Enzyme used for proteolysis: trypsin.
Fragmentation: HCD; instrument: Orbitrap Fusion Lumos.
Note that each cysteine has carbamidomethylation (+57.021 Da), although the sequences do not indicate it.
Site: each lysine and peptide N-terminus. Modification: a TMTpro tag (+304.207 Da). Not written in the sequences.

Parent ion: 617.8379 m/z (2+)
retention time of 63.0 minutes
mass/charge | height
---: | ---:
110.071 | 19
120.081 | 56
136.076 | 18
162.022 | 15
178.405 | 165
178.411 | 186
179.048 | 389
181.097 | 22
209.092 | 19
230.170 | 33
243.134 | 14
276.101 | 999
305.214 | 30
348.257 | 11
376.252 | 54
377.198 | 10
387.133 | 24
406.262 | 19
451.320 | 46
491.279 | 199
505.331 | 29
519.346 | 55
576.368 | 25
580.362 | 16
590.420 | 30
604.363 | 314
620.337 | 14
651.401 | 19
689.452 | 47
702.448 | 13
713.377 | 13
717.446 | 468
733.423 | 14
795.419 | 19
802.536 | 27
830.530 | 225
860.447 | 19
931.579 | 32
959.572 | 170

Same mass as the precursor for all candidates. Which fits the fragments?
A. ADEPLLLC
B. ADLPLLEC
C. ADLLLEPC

Answer: C

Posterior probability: 99%
What each peak is: y1 (179.048), int(LE) (243.134), y2 (276.101), tag ion (305.214), a1 (348.257), b1 (376.252), y3-H2O (387.133), b2 (491.279), a3 (576.368), b3 (604.363), a4 (689.452), b4 (717.446), a5 (802.536), b5 (830.530), a6 (931.579), b6 (959.572)